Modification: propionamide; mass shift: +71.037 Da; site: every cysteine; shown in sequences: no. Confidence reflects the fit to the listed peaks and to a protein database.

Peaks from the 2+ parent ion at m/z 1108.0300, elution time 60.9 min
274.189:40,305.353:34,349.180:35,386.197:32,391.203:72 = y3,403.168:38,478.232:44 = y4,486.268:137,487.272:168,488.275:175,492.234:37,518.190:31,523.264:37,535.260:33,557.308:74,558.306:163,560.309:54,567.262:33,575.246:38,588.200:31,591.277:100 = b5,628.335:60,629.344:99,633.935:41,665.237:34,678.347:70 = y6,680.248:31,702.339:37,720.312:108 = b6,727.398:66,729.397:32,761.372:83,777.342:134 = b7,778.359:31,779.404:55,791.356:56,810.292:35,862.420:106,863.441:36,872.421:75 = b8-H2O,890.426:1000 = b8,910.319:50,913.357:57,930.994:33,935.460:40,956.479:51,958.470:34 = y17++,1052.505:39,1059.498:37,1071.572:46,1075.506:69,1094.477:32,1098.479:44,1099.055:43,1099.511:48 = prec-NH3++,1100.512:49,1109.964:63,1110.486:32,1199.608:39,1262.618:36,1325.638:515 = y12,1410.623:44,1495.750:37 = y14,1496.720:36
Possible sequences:
1. VAEQYEGIPYNSSVLSSPM(+15.99)K (90%)
PTMs: oxidation on M19
Monoisotopic mass: 2214.0515 Da
Observed mass: 2214.045 Da

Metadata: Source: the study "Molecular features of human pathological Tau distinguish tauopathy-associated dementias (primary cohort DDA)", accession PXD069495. Species of origin: Homo sapiens. The sample: material: cerebral cortex; clinical group: chronic traumatic encephalopathy; extract: sarkosyl-insoluble fraction. The peptides come from proteins digested with trypsin. Measured on timsTOF Pro.